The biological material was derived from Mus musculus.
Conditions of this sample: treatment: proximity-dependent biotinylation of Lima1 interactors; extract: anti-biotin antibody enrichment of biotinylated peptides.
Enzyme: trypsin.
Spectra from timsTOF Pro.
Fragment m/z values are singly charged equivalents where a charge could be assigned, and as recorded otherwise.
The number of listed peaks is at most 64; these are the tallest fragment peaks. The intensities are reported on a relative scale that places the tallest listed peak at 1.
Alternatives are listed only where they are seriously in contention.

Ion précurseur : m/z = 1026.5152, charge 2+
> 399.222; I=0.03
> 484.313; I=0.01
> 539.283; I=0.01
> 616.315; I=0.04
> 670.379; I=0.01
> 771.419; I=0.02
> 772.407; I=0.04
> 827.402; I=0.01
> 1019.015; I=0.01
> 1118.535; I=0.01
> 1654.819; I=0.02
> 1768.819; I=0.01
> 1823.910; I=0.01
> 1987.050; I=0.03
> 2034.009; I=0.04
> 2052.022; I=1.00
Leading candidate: IGIDLGTTYSC[Carbamidomethyl]VGVFQHGK, probability 90%
Elemental formula: C91H142N24O28S
Calculated mass: 2051.0146 Da
Precursor mass error: +0.6 ppm
Bonds covered: 7 of 18
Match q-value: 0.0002
Cleavage: one end was not made by the enzyme
Residues the ladder does not order: I1-I3, L5-T7, S10-V12, G13-V14, F15-K19
Interpreted peaks: 399.22: b4+, 616.32: y5+, 670.38: b7+, 771.42: b8+, 772.41: y7+, 827.40: y15++, 1118.54: y10+, 1768.82: y16+, 2052.02: parent+